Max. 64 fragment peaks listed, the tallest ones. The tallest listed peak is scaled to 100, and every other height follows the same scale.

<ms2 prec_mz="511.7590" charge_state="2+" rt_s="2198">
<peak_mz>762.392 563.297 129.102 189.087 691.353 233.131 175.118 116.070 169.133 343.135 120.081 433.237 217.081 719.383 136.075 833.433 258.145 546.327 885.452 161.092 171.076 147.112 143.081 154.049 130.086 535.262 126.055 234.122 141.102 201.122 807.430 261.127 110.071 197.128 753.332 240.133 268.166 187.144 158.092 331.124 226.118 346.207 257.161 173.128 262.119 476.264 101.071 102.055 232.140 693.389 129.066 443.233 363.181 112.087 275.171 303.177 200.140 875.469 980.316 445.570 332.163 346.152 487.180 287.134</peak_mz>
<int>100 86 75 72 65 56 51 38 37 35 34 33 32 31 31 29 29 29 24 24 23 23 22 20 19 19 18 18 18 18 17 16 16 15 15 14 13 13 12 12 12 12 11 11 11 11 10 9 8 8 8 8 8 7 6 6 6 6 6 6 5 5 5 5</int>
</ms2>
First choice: M(ox)LAGVTMGAR (near certain)
Mods: oxidation on M1
Theoretical neutral mass: 1021.5049 Da
Mass error: -1.4 ppm
Bond coverage: 6 of 9
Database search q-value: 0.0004
Protein match: ABC3 transporter permease C-terminal domain-containing protein (HMPREF9195_02080, A0AA87NKJ6)
Protein positions: 244-253
Measured neutral mass: 1021.503 Da
Order not fixed by the main ion series: G4-V5, T6-M7, G8-A9
Peak labels: 112.087 = immonium R-NH3, 158.092 = y1-NH3, 175.118 = y1, 197.128 = b2-CH4SO, 233.131 = a2, 240.133 = internal GVT-H2O, 258.145 = internal GVT, 261.127 = b2, 268.166 = b3-CH4SO, 303.177 = y3, 332.163 = b3, 535.262 = y5, 691.353 = y7, 762.392 = y8, 875.469 = y9
Probably co-isolated: SENFLSAQK [z=2] - 147.112 = y1, 217.081 = b2, 275.171 = y2, 331.124 = b3, 346.207 = y3, 433.237 = y4, 693.389 = y6, 807.430 = y7

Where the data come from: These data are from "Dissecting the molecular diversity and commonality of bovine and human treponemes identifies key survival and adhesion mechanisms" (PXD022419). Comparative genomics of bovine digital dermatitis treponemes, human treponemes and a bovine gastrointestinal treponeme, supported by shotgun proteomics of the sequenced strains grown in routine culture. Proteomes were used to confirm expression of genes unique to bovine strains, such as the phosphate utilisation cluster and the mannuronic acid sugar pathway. Conditions of this sample: material: cell pellet. Enzyme: trypsin. Acquired on Q Exactive.